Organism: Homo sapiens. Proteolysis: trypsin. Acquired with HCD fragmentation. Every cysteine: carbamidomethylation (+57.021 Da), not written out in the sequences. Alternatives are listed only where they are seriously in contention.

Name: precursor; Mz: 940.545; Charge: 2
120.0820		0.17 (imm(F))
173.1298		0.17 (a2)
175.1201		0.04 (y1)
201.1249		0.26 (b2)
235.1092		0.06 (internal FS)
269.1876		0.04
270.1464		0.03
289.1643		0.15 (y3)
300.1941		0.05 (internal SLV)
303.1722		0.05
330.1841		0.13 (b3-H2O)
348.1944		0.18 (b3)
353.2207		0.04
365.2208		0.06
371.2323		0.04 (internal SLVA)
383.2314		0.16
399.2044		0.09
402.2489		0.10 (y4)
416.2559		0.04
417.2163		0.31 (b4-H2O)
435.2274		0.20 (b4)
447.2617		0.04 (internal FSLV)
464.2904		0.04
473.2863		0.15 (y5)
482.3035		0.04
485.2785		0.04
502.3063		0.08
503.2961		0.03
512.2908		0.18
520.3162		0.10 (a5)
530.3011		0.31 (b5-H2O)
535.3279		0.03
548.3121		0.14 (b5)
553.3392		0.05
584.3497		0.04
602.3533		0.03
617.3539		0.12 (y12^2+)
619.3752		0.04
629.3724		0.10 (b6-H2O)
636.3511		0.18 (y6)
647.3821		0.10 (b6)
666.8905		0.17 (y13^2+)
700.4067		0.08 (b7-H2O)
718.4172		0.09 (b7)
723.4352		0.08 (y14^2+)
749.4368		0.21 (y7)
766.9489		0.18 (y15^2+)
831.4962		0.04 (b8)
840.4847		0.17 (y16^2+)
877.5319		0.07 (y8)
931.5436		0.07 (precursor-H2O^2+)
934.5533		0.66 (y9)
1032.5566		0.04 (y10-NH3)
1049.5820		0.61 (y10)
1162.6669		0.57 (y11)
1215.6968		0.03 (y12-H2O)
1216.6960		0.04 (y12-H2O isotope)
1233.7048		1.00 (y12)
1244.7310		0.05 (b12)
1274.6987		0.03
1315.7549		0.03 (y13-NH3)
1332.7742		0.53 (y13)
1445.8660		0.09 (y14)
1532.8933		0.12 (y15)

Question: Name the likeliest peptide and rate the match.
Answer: {"SLFSLVALDGKLYALGGR": "firm"}

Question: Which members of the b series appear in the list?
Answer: b2, b3, b4, b5, b6, b7, b8 and b12.

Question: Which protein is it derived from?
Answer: Kelch-like protein 33 (KLHL33, A6NCF5), residues 313 to 330.

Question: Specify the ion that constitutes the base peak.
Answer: m/z 1233.7048 is assigned as y12, that is, the last 12 residues (ALDGKLYALGGR), charge 1+.

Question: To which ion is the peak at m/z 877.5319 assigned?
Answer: The peak at m/z 877.5319 is y8: the last 8 residues (KLYALGGR), charge 1+.